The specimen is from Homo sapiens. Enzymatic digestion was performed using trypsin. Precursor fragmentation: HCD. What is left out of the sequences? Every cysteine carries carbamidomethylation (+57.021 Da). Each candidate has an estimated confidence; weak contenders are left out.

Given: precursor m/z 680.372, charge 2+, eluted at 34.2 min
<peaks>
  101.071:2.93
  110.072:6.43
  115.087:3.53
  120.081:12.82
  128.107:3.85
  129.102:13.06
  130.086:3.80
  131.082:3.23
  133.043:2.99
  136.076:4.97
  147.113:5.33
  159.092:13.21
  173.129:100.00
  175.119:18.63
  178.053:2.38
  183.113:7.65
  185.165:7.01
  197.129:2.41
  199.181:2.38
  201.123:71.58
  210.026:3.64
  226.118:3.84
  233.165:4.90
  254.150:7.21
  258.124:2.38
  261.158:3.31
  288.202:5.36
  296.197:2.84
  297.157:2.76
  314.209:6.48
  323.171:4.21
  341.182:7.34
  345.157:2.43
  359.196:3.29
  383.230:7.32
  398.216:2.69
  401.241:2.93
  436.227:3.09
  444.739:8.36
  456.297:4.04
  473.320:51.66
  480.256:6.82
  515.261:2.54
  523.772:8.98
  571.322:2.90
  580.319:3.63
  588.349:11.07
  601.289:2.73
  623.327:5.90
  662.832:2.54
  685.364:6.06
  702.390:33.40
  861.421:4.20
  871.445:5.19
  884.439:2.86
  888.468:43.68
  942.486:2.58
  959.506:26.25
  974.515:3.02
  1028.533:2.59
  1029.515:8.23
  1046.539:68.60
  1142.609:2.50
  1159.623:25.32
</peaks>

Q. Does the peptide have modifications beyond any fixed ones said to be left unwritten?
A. No.

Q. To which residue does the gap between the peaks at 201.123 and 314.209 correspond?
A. Peak-to-peak difference 113.086; matches leucine or isoleucine (L/I), residue mass 113.084.

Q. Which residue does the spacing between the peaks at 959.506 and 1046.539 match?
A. The separation is 87.033, consistent with serine (S) at residue mass 87.032.

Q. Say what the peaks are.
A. 159.092 is W immonium; 173.129 is a2; 175.119 is y1; 183.113 is b2-H2O; 201.123 is b2; 258.124 is internal AW; 288.202 is y2; 296.197 is b3-H2O; 314.209 is b3; 345.157 is internal SAW; 383.230 is b4-H2O; 401.241 is b4; 436.227 is y7-NH3++; 444.739 is y7++; 456.297 is y4-NH3; 473.320 is y4; 480.256 is y8++; 515.261 is y9-NH3++; 523.772 is y9++; 571.322 is y5-NH3; 580.319 is y10++; 588.349 is y5; 685.364 is y6-NH3; 702.390 is y6; 871.445 is y7-NH3; 888.468 is y7; 942.486 is y8-NH3; 959.506 is y8; 1028.533 is y9-H2O; 1029.515 is y9-NH3; 1046.539 is y9; 1159.623 is y10

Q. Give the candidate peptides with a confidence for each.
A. SIISAWNDGKIR (0.99)